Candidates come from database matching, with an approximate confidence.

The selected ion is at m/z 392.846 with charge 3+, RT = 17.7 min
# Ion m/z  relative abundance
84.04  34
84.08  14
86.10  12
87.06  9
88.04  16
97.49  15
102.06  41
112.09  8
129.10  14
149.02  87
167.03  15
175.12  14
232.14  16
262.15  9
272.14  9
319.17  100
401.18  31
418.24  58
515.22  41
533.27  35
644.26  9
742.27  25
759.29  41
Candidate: RDENEDVSGR
P(correct): 99%
Runners-up: none found
PTMs: none
Monoisotopic mass: 1175.5167 Da
Share of listed intensity explained: 75%
Backbone bonds with an ion: 8 of 9
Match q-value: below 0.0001
Ions assigned: y1 175.12; y2 232.14; y3 319.17; y4 418.24; y5 533.27; b2 272.14; b3 401.18; b4 515.22; b5 644.26; b6 759.29; b6-17 742.27; E-18 immonium 84.04; N immonium 87.06; D immonium 88.04; E immonium 102.06; R-17 immonium 112.09

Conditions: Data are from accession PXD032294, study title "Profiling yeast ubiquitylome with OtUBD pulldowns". Sample species: Saccharomyces cerevisiae. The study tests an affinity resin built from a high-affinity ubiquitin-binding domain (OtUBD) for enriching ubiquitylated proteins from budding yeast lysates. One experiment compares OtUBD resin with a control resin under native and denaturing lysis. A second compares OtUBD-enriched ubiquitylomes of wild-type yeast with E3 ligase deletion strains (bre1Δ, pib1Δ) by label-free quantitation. Sample conditions: material: whole cell lysate, affinity pulldown eluate; medium: YPD; time: mid-exponential phase. Proteolysis was carried out with trypsin. Spectra from Q Exactive.